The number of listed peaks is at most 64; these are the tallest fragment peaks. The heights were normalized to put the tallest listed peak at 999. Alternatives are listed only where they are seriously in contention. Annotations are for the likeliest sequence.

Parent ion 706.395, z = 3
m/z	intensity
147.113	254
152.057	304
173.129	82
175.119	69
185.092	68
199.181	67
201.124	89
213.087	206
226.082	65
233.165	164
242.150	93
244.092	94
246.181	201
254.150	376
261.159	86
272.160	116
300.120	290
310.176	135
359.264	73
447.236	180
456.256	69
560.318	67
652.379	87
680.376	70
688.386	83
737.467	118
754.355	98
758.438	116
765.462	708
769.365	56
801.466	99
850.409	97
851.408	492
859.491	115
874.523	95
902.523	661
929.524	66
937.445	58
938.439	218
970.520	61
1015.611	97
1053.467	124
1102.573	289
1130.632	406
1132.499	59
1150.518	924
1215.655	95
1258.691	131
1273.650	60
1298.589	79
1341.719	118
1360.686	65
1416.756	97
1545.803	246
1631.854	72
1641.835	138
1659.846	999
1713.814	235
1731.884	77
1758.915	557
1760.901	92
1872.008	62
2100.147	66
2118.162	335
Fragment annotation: y1 +K 147.113, y2 +V 246.181, y3 +I 359.264, y7 758.438, y8 +T 859.491, y10 +DQ 1102.573, y11 +I 1215.655, b3 +[Carbamidomethyl]-LER 456.256, b5 +PV 652.379, b6 +I 765.462, b7 +H 902.523, b8 +I 1015.611, b9 +D 1130.632, b10 +Q 1258.691, b11^2 +T 680.376, b12 +G 1416.756, b13 +E 1545.803, b14 +N 1659.846, b15 +V 1758.915, b16 +I 1872.008, y9-NH3 970.520, b11-H2O 1341.719, b14-H2O 1641.835, a2 272.160, a6 737.467, a7 874.523, a14 1631.854, internal-DQ 244.092
Best candidate: [Carbamidomethyl]-LERPVIHIDQTGENVIVK
Assignment confidence: 75%

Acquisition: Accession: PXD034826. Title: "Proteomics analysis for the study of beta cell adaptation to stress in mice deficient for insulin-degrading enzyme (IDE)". Species: Mus musculus. Sample conditions: strain: NOD; material: pancreatic islets. Proteins were proteolysed with trypsin. Acquisition instrument: timsTOF. Peaks come from MaxQuant's processed lists, in which most multiply charged fragments are given as 1+.